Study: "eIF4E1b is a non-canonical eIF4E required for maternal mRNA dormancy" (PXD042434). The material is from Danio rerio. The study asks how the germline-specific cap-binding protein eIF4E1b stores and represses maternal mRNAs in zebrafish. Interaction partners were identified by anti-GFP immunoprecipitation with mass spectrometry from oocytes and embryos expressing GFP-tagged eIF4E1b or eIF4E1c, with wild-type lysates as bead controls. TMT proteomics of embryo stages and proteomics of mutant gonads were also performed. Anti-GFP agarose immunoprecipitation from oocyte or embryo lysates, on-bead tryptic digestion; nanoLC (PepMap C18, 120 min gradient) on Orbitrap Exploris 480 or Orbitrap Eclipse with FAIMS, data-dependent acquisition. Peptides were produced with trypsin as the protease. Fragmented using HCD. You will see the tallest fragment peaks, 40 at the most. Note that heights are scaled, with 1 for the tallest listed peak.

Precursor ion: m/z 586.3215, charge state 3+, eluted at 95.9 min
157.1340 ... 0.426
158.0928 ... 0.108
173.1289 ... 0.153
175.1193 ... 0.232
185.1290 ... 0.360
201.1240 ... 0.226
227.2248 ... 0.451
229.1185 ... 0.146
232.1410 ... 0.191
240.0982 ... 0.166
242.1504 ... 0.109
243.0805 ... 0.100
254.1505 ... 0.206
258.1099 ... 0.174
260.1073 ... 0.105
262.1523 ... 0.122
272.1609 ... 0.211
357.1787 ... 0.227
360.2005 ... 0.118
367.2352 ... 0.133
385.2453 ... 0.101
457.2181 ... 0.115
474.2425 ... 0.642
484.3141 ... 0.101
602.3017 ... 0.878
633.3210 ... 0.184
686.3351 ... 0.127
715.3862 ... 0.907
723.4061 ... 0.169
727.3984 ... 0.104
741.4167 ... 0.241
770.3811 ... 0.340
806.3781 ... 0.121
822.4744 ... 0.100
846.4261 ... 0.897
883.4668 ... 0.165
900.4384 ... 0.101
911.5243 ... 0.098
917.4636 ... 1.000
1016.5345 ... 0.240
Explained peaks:
y1 +R 175.1193
y2 +G 232.1410
y3 +Q 360.2005
y4 +N 474.2425
y5 +Q 602.3017
y6 +L 715.3862
y7 +M 846.4261
y8 +A 917.4636
y9 +V 1016.5345
b2 +LA 185.1290
b3 +S 272.1609
b4 +I 385.2453
b5 +V 484.3141
b7 +EQ 741.4167
b9 +VA 911.5243
y1-NH3 158.0928
y4-NH3 457.2181
y8-NH3 900.4384
b3-H2O 254.1505
b4-H2O 367.2352
b7-H2O 723.4061
b8-H2O 822.4744
a2 157.1340
internal SI-CO 173.1289
internal SI 201.1240
internal VE 229.1185
internal EQ-H2O 240.0982
internal LQ 242.1504
internal EQ 258.1099
internal VEQ 357.1787
Suggested sequence: LASIVEQVAMLQNQGR (confidence 99%)
PTMs: none | Elemental formula: C74H129N23O24S | Calculated mass: 1755.9302 Da | Precursor error: +7.1 ppm | Share of listed intensity explained: 83% | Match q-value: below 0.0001 | Protein: Delta-1-pyrroline-5-carboxylate synthase (aldh18a1, A0A8M3B4R7) | Measured neutral mass: 1755.943 Da